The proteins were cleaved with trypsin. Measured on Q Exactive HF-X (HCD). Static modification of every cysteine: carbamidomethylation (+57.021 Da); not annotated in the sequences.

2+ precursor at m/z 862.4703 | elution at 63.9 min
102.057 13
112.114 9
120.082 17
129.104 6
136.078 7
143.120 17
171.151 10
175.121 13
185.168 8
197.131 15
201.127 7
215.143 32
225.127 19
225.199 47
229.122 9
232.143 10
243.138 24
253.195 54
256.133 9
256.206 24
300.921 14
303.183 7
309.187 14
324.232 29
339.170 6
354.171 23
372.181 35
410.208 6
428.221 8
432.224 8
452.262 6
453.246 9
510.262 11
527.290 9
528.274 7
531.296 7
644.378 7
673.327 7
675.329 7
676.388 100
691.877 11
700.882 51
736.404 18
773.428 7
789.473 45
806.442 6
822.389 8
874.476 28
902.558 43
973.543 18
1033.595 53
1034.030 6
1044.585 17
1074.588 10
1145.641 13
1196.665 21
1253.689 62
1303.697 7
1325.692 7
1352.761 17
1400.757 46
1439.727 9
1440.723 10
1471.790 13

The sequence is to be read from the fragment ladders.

The precursor has m/z 862.4703 and charge 2+, which gives a neutral mass of 1722.926 Da.

y series, read from the C-terminus, starting from water plus a proton (19.018):
y1 175.121: +156.103 = R
y2 232.143: +57.022 = G
y? 676.388: +444.245 = a gap that this step does not resolve
y? 789.473: +113.085 = L/I
y? 902.558: +113.085 = L/I
y? 1033.595: +131.037 = M
y? 1196.665: +163.070 = Y
y? 1253.689: +57.024 = G
y? 1352.761: +99.072 = V
MH+ exceeds the last y ion by 371.17, corresponding to a gap that this step does not resolve

Beginning at a proton (1.007), read the b ions from the N-terminus:
b2 243.138: +242.131 = a gap that could be E + L/I, or K + N
b3 372.181: +129.043 = E
b? 528.274: +156.093 = a gap that could be R, or G + V
b? 822.389: +294.115 = a gap that could be F + M(+15.99), or M + Y

Result: [242.131 Da]EVGYMLL[444.245 Da]GR, incomplete where a mass is shown. Any L could be I.

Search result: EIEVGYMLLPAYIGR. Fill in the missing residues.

242.131 = EI (calculated 242.127)
444.245 = PAYI (calculated 444.237)
Calculated mass 1722.901 Da; observed 1722.926 Da.

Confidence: very strong, 99%
Marked peaks:
a1	102.057
Y immonium	136.078
y1	175.121
int. EV-CO	201.127
a2	215.143
b2-H2O	225.127
int. EV	229.122
y2	232.143
b2	243.138
int. LLP	324.232
b3-H2O	354.171
b3	372.181
b5-H2O	510.262
b5	528.274
b6-H2O	673.327
y6	676.388
y7	789.473
b7	822.389
y8	902.558
y9	1033.595
y10	1196.665
y11	1253.689
y12	1352.761